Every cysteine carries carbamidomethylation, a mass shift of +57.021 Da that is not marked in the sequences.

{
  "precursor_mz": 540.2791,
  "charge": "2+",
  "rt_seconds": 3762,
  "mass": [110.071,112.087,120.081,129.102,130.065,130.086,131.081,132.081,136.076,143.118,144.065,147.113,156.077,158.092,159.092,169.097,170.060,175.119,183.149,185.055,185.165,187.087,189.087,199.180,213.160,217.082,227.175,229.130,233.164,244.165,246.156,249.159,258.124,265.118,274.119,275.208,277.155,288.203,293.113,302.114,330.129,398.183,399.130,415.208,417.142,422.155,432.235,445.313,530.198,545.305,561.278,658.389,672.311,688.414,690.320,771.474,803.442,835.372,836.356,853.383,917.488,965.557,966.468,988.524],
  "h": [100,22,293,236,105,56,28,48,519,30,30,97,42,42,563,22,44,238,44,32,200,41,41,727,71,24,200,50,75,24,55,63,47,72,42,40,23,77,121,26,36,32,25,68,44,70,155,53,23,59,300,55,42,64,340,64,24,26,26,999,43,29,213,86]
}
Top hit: LLYEEWAR
P(correct): 70%
Runners-up: LLYQ(deam)EWAR (confidence 20%)
Fragment ions under the best match:
y6 853.383
a2 199.180
imm. W 159.092
imm. Y 136.076
y5 690.320
y4 561.278
y1 175.119
y7 966.468
b2 227.175
y3 432.235
YE internal 293.113
YE-CO internal 265.118
YEE internal 422.155
y3-NH3 415.208
LY-CO internal 249.159
y2 246.156
y2-NH3 229.130
WA internal 258.124
y1-NH3 158.092
y5-H2O 672.311
y6-NH3 836.356
y6-H2O 835.372
LY internal 277.155
imm. R-NH3 112.087

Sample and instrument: The sample material stems from Homo sapiens. Conditions of this sample: clinical group: histologically normal; time: adult; material: liver; extract: basic reversed-phase peptide fractionation; method: basic reversed-phase fractionation, LTQ Orbitrap Elite; fraction: 20. The protein sample was treated with trypsin for digestion. Fragmented by HCD.